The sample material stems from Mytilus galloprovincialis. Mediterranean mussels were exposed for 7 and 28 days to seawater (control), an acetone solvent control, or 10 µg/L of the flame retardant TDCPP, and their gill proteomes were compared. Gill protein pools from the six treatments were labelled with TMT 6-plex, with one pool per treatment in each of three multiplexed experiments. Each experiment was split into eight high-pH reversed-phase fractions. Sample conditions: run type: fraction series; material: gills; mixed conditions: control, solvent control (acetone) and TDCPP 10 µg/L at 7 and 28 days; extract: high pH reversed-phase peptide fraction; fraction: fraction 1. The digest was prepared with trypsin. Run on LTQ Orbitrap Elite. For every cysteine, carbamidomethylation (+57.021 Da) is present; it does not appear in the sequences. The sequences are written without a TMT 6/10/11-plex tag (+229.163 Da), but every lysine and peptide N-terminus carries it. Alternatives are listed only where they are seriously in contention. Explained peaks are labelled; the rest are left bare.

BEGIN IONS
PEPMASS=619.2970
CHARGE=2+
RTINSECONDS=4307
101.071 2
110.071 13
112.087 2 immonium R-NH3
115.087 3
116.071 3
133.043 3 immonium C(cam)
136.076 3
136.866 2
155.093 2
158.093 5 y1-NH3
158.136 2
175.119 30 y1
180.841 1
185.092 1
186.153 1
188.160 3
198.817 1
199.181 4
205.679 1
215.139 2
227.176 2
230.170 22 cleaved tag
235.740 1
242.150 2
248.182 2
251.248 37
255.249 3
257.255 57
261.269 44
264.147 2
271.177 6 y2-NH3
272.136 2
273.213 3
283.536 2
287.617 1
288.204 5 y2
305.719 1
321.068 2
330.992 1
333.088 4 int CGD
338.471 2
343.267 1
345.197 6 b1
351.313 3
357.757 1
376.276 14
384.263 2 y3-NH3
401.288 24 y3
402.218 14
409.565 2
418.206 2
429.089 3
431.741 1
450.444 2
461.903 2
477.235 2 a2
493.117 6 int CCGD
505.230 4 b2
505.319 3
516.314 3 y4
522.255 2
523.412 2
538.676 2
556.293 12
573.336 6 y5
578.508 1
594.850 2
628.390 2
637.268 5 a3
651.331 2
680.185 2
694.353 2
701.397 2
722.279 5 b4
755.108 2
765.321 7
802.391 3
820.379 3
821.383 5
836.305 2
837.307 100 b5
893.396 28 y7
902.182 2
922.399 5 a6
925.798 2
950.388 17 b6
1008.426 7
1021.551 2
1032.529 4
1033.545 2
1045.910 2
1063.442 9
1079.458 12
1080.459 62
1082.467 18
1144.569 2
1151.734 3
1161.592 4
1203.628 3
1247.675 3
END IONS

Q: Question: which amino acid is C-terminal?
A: Arginine (R).

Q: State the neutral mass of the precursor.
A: M = (m/z − 1.00728) × 2 = 1236.579 Da.

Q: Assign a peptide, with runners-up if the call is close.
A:
1) DCCGDLIR, probability 0.99